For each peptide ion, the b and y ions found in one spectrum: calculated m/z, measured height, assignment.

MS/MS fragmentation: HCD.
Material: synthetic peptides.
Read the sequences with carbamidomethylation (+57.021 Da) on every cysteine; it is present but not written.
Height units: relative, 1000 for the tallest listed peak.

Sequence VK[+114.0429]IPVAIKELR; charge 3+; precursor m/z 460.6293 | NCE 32
175.119: 80 [y1];
273.174: 90 [y4^2];
276.679: 40 [b4^2];
288.203: 260 [y2];
329.716: 70 [y5^2];
342.214: 90 [b2];
365.235: 110 [y6^2];
414.769: 60 [y7^2];
417.246: 310 [y3];
455.298: 260 [b3];
463.295: 1000 [y8^2];
519.837: 420 [y9^2];
545.341: 700 [y4];
552.350: 70 [b4];
640.906: 60 [y10^2];
658.425: 310 [y5];
722.456: 170 [b6];
729.462: 570 [y6];
828.530: 150 [y7];
835.540: 20 [b7];
925.583: 640 [y8];
1038.667: 20 [y9]

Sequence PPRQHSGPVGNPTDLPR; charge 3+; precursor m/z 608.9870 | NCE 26
272.172: 90 [y2];
308.669: 50 [b5^2];
349.695: 280 [y6^2];
352.185: 140 [b6^2];
380.696: 290 [b7^2];
385.256: 470 [y3];
406.717: 30 [y7^2];
429.222: 180 [b8^2];
478.757: 500 [b9^2];
500.283: 40 [y4];
507.267: 270 [b10^2];
533.288: 180 [y10^2];
561.799: 90 [y11^2];
564.289: 1000 [b11^2];
601.330: 100 [y5];
605.315: 130 [y12^2];
612.815: 50 [b12^2];
616.331: 250 [b5];
698.383: 870 [y6];
703.363: 80 [b6];
720.853: 820 [b14^2];
760.385: 140 [b7];
777.395: 100 [b15^2];
812.426: 190 [y7];
864.450: 160 [y16^2];
869.448: 490 [y8];
968.516: 40 [y9];
1065.569: 90 [y10];
1122.590: 110 [y11];
1127.570: 120 [b11]

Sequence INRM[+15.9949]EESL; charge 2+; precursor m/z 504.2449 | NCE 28
132.102: 490 [y1];
219.134: 640 [y2];
395.182: 130 [b6^2];
438.698: 190 [b7^2];
531.271: 90 [b4];
660.313: 230 [b5];
780.356: 190 [y6];
789.356: 1000 [b6];
876.388: 550 [b7];
894.399: 440 [y7]

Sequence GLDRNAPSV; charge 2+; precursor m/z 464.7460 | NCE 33
118.086: 190 [y1];
171.113: 50 [b2];
205.118: 80 [y2];
302.171: 340 [y3];
314.164: 30 [b6^2];
362.690: 80 [b7^2];
373.208: 10 [y4];
406.206: 20 [b8^2];
442.241: 90 [b4];
556.284: 250 [b5];
627.321: 1000 [b6];
643.352: 50 [y6];
724.374: 10 [b7];
758.379: 270 [y7];
811.406: 290 [b8]

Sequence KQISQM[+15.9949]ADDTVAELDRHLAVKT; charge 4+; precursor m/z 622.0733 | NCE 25
120.066: 80 [y1];
248.160: 300 [y2];
257.161: 80 [b2];
293.171: 100 [b5^2];
347.229: 100 [y3];
366.689: 700 [b6^2];
370.245: 480 [b3];
402.208: 80 [b7^2];
412.759: 70 [y7^2];
418.266: 70 [y4];
451.261: 40 [y12^3];
457.277: 120 [b4];
459.721: 70 [b8^2];
470.272: 20 [y8^2];
484.944: 40 [y13^3];
517.235: 40 [b9^2];
523.286: 50 [y14^3];
526.814: 80 [y9^2];
531.350: 30 [y5];
561.628: 40 [y15^3];
567.758: 170 [b10^2];
585.336: 690 [b5];
591.336: 170 [y10^2];
626.854: 1000 [y11^2];
634.319: 90 [y17^3];
652.314: 20 [b17^3];
676.388: 440 [y12^2];
677.005: 20 [y18^3];
706.016: 60 [y19^3];
713.688: 30 [b19^3];
726.912: 360 [y13^2];
732.371: 230 [b6];
743.711: 20 [y20^3];
746.711: 20 [b20^3];
773.875: 20 [b14^2];
784.426: 530 [y14^2];
786.397: 30 [y21^3];
789.409: 30 [b21^3];
803.408: 80 [b7];
841.939: 810 [y15^2];
877.458: 570 [y16^2];
909.439: 20 [b16^2];
918.435: 70 [b8];
939.537: 20 [y8];
950.975: 160 [y17^2];
1033.462: 50 [b9];
1052.621: 20 [y9];
1058.521: 20 [y19^2];
1134.510: 50 [b10];
1252.701: 20 [y11]

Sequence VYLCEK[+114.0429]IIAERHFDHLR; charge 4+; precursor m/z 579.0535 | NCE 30
175.119: 80 [y1];
263.139: 300 [b2];
327.511: 20 [y7^3];
344.182: 30 [y5^2];
376.223: 20 [b3];
425.262: 290 [y3];
431.899: 30 [y10^3];
490.762: 40 [y7^2];
497.266: 20 [b11^3];
540.289: 60 [y4];
550.306: 50 [y12^3];
555.284: 70 [y8^2];
590.802: 510 [y9^2];
593.320: 40 [y13^3];
646.664: 680 [y14^3];
647.344: 1000 [y10^2];
684.358: 730 [y15^3];
687.357: 30 [y5];
703.886: 400 [y11^2];
738.713: 260 [y16^3];
824.416: 40 [y6];
824.955: 200 [y12^2];
889.476: 440 [y13^2];
907.434: 20 [b6];
969.492: 370 [y14^2];
1020.518: 30 [b7]

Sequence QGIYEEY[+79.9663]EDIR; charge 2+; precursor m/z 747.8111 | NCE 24
175.119: 180 [y1];
186.087: 200 [b2];
288.203: 680 [y2];
299.171: 600 [b3];
403.230: 80 [y3];
532.273: 90 [y4];
598.729: 680 [y8^2];
720.320: 210 [b6];
775.302: 450 [y5];
904.345: 840 [y6];
1033.387: 590 [y7];
1196.451: 1000 [y8];
1207.419: 80 [b9];
1309.535: 80 [y9]

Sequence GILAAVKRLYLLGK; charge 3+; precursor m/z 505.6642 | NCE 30
147.113: 40 [y1];
171.113: 130 [b2];
204.134: 80 [y2];
284.197: 70 [b3];
317.218: 50 [y3];
355.234: 20 [b4];
430.302: 20 [y4];
495.827: 30 [y8^2];
545.361: 60 [y9^2];
580.879: 290 [y10^2];
593.366: 10 [y5];
599.887: 20 [b11^2];
616.398: 650 [y11^2];
672.940: 1000 [y12^2];
862.551: 10 [y7];
990.646: 10 [y8]

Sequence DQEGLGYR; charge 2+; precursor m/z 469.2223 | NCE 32
175.119: 200 [y1];
244.093: 310 [b2];
338.182: 50 [y2];
373.135: 40 [b3];
395.204: 1000 [y3];
430.157: 10 [b4];
508.288: 90 [y4];
565.309: 690 [y5];
694.352: 730 [y6]

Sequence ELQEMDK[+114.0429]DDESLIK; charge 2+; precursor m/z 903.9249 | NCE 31
147.113: 620 [y1];
243.134: 130 [b2];
260.197: 650 [y2];
371.193: 440 [b3];
373.281: 170 [y3];
460.313: 480 [y4];
500.235: 360 [b4];
531.277: 90 [y8^2];
589.356: 390 [y5];
654.311: 290 [y10^2];
704.383: 350 [y6];
718.832: 150 [y11^2];
782.862: 340 [y12^2];
819.409: 610 [y7];
839.404: 150 [y13^2];
1061.547: 650 [y8];
1176.574: 980 [y9];
1307.615: 1000 [y10];
1436.657: 700 [y11];
1547.653: 170 [b12];
1564.716: 960 [y12]